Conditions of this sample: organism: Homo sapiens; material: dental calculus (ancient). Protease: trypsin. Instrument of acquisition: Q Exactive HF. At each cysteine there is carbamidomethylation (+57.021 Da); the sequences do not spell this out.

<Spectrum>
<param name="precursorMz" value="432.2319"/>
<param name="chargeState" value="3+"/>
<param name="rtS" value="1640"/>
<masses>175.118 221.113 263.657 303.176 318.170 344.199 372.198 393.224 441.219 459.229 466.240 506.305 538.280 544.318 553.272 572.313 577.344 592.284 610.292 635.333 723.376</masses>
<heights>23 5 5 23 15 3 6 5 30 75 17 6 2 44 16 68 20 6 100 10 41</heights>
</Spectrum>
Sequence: RSQSILGSYGAR
Probability: 98%
Mods: none
Calculated monoisotopic mass: 1293.6789 Da
Intensity explained: 88%
Annotation: 175.12 [y(1)], 221.11 [b(4)-H2O²⁺], 303.18 [y(3)], 344.20 [a(3)], 372.20 [b(3)], 441.22 [b(4)-H2O], 459.23 [b(4)], 466.24 [y(4)], 544.32 [a(5)], 553.27 [y(5)], 572.31 [b(5)], 592.28 [y(6)-H2O], 610.29 [y(6)], 723.38 [y(7)]